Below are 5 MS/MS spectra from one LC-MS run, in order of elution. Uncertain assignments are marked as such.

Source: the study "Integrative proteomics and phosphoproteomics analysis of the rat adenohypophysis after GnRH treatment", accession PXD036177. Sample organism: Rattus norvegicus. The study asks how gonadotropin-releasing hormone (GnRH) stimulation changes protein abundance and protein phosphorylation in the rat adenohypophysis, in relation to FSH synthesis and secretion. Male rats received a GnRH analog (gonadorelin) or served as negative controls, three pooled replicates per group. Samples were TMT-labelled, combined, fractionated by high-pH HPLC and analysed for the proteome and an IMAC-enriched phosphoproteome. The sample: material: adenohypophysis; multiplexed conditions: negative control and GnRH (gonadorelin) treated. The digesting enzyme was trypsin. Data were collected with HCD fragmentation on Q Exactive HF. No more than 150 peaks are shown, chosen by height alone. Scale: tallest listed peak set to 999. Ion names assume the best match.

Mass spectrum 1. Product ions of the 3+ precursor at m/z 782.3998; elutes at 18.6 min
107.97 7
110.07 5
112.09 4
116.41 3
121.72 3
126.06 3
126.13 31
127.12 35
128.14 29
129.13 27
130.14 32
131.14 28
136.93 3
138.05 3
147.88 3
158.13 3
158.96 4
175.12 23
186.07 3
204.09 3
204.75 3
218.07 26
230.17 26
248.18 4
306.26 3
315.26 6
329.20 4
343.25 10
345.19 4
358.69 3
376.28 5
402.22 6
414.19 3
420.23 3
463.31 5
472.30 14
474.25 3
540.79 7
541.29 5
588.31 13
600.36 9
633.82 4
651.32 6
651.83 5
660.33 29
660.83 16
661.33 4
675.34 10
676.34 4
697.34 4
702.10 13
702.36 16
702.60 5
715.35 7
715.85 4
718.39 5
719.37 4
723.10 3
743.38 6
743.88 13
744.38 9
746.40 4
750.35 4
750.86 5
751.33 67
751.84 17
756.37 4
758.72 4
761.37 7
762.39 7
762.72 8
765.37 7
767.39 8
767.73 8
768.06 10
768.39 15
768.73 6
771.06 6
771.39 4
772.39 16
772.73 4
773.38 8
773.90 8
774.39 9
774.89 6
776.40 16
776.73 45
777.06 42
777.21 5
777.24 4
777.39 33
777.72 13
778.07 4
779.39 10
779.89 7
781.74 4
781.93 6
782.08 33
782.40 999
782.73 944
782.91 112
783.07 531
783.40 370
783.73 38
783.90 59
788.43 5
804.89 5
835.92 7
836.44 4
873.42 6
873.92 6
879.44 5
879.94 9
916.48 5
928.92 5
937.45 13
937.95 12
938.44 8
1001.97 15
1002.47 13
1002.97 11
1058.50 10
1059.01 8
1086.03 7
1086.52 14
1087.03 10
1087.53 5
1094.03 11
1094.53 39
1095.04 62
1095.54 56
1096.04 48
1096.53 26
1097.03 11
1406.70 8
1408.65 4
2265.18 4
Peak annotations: nothing assigned
Match: none found
Measured neutral mass: 2344.178 Da

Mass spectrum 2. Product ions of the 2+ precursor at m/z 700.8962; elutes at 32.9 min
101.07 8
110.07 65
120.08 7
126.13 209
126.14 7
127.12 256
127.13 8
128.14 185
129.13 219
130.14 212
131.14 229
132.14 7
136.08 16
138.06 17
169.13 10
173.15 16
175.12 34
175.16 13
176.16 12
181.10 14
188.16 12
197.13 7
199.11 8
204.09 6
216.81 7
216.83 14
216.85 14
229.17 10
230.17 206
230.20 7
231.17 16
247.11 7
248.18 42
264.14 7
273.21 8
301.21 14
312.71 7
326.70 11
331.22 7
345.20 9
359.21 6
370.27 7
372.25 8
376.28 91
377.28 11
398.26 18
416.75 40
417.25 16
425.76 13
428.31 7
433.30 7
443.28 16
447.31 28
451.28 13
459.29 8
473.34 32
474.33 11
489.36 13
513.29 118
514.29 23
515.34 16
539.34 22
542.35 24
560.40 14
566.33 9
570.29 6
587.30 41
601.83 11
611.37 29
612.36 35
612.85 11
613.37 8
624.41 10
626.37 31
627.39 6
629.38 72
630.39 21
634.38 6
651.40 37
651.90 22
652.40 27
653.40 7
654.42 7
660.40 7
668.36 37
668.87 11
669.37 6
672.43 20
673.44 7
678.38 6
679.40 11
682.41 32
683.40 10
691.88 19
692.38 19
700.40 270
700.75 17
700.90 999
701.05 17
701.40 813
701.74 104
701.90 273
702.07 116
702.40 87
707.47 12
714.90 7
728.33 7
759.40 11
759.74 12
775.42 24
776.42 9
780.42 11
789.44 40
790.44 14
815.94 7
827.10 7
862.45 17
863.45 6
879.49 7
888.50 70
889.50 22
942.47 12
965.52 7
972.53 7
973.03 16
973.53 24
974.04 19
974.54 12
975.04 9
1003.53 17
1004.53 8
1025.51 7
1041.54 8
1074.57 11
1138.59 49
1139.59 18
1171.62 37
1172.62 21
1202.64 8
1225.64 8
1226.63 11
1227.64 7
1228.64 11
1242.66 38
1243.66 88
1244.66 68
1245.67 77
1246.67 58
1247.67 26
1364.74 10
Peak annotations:
reporter ion	126.13
reporter ion	127.12
reporter ion	127.13
reporter ion	128.14
reporter ion	129.13
reporter ion	130.14
reporter ion	131.14
reporter ion M+1	132.14
imm(Y)	136.08
tag ion	230.17
tag ion M+1	231.17
a2	370.27
y1	376.28
y1 M+1	377.28
b2	398.26
b3	513.29
b3 M+1	514.29
y2	539.34
b4	612.36
y3	626.37
precursor-NH3 2+	692.38
precursor 2+	700.90
precursor 2+ M+1	701.40
precursor 2+ M+2	701.90
precursor 2+ M+3	702.40
b5	775.42
y4	789.44
y4 M+1	790.44
b6	862.45
y5	888.50
y5 M+1	889.50
y6	1003.53
y6 M+1	1004.53
b7	1025.51
y7	1074.57
Match: [TMT6plex]-PADVYSYK[TMT6plex], 99%
Modifications: a TMT 6/10/11-plex tag on the N-terminus and a TMT 6/10/11-plex tag on K8 | Theoretical neutral mass: 1399.7753 Da | Bonds covered: 7 of 7 | Measured neutral mass: 1399.778 Da

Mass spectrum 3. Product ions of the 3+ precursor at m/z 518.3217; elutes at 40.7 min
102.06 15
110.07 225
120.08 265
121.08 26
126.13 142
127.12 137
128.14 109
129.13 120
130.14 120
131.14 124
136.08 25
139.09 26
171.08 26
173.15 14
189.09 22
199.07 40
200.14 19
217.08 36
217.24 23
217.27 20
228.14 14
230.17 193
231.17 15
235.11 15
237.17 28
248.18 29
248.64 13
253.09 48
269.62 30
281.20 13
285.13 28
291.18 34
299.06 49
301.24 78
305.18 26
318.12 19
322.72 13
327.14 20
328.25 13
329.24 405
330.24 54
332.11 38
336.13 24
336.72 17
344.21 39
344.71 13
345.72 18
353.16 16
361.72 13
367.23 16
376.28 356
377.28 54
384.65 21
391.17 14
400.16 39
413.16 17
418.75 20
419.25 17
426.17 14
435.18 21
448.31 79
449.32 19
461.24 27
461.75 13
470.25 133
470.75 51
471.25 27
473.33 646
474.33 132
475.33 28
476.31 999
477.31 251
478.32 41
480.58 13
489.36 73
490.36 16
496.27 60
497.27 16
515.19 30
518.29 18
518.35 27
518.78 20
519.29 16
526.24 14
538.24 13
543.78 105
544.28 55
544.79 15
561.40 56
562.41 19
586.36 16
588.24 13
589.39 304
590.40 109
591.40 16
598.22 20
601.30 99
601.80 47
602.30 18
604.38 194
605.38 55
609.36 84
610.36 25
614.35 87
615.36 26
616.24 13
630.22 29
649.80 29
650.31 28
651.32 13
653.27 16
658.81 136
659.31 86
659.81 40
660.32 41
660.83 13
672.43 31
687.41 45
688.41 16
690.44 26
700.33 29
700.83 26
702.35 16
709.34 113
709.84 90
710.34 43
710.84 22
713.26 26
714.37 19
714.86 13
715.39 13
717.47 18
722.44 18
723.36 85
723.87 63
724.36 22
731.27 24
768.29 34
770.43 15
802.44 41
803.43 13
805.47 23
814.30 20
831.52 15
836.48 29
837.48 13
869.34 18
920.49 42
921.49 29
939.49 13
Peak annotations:
imm(E)	102.06
imm(H)	110.07
reporter ion	126.13
reporter ion	127.12
reporter ion	128.14
reporter ion	129.13
reporter ion	130.14
reporter ion	131.14
tag ion	230.17
tag ion M+1	231.17
b2 2+	248.64
b3 2+	305.18
b4 2+	361.72
b1	367.23
y1	376.28
y1 M+1	377.28
b5 2+	418.75
b5 2+ M+1	419.25
y2	489.36
y2 M+1	490.36
b2	496.27
b2 M+1	497.27
b3	609.36
b3 M+1	610.36
y4	717.47
b4	722.44
y5	831.52
b5	836.48
b5 M+1	837.48
Match: [TMT6plex]-HEIININ[Deamidated]LK[TMT6plex], 90%
Modifications: a TMT 6/10/11-plex tag on the N-terminus, deamidation on N7 and a TMT 6/10/11-plex tag on K9 | Theoretical neutral mass: 1551.9390 Da | Bonds covered: 7 of 8 | Measured neutral mass: 1551.943 Da

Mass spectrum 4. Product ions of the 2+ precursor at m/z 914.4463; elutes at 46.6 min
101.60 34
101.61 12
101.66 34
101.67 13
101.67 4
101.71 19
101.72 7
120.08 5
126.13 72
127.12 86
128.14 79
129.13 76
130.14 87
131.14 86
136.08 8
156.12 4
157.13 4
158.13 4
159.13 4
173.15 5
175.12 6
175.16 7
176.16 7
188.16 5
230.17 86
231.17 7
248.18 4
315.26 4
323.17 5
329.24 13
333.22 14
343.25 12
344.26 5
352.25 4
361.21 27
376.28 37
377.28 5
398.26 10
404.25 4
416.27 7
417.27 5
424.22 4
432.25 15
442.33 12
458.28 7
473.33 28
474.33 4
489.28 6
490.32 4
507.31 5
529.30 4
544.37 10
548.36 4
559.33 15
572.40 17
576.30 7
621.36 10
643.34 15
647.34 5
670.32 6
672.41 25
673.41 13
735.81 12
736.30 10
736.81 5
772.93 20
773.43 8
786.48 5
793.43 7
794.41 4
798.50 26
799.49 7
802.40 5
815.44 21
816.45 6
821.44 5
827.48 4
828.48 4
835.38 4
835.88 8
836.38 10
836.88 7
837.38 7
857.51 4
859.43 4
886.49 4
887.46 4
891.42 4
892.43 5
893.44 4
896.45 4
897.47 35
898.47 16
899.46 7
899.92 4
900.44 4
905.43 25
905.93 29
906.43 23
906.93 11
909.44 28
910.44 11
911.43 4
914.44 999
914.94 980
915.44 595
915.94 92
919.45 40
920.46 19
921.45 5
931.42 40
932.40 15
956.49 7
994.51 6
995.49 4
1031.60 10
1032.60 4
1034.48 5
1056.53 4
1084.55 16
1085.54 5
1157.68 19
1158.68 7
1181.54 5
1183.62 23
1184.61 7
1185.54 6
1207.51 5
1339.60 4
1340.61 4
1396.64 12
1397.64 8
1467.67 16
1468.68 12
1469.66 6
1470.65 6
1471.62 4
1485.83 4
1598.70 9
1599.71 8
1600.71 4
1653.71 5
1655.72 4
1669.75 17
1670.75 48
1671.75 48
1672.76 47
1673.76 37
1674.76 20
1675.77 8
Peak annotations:
imm(F)	120.08
reporter ion	126.13
reporter ion	127.12
reporter ion	128.14
reporter ion	129.13
reporter ion	130.14
reporter ion	131.14
tag ion	230.17
tag ion M+1	231.17
a1	333.22
b1	361.21
y1	376.28
y1 M+1	377.28
a2	404.25
b2	432.25
y2	507.31
b4	576.30
y3	621.36
b5	647.34
y9 2+	670.32
b6	794.41
y5	897.47
y5 M+1	898.47
precursor-H2O 2+	905.43
precursor-H2O 2+ M+1	905.93
precursor-H2O 2+ M+2	906.43
precursor-H2O 2+ M+3	906.93
precursor 2+	914.44
precursor 2+ M+1	914.94
precursor 2+ M+2	915.44
precursor 2+ M+3	915.94
b7	931.42
y6	1034.48
y7	1181.54
y10	1396.64
y10 M+1	1397.64
y11	1467.67
y11 M+1	1468.68
Match: [TMT6plex]-MAGSAFDFENMK[TMT6plex] plus a sodium ion in place of a proton (+21.982 Da), site not determined, 90%
Measured neutral mass: 1826.878 Da

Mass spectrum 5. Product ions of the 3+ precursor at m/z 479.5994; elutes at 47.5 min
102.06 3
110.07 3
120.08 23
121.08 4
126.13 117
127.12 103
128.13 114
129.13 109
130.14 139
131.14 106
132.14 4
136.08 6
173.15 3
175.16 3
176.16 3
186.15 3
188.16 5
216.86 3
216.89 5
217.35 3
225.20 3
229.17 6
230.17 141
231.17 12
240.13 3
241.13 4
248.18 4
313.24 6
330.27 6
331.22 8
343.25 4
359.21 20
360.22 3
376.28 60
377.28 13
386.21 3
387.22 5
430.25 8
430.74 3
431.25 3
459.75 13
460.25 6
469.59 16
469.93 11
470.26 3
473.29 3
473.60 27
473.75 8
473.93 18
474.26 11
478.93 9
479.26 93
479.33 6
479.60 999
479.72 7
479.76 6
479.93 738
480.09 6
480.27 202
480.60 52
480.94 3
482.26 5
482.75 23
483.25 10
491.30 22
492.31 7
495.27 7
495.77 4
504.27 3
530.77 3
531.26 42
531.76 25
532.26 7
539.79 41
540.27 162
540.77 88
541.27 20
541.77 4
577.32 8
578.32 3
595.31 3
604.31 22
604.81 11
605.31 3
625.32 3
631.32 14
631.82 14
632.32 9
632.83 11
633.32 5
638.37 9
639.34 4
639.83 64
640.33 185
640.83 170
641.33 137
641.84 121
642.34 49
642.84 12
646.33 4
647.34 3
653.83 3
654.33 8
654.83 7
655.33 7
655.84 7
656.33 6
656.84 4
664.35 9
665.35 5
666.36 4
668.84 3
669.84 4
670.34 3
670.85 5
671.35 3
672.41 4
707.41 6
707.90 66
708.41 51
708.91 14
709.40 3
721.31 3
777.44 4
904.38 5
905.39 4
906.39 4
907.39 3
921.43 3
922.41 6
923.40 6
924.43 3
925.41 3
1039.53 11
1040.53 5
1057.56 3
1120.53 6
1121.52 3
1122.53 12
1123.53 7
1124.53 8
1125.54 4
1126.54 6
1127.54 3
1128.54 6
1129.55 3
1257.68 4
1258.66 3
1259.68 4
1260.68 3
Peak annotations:
imm(E)	102.06
imm(F)	120.08
imm(F) M+1	121.08
reporter ion	126.13
reporter ion	127.12
reporter ion	128.13
reporter ion	129.13
reporter ion	130.14
reporter ion	131.14
reporter ion M+1	132.14
tag ion	230.17
tag ion M+1	231.17
a1	331.22
b1	359.21
b1 M+1	360.22
y1	376.28
y1 M+1	377.28
y4 2+	387.22
b2	430.25
y5 2+	430.74
b2 M+1	431.25
precursor-H2O 3+	473.60
precursor-H2O 3+ M+1	473.93
precursor 3+	479.60
precursor 3+ M+1	479.93
precursor 3+ M+2	480.27
precursor 3+ M+3	480.60
y6 2+	504.27
y7 2+	539.79
b3	577.32
b3 M+1	578.32
b4-H2O	646.33
b4	664.35
b4 M+1	665.35
b4 M+2	666.36
b5	777.44
Match: [TMT6plex]-EAFSLFDK[TMT6plex] and a sodium ion in place of a proton (+21.982 Da), position not fixed by the fragments, 90%
Measured neutral mass: 1435.776 Da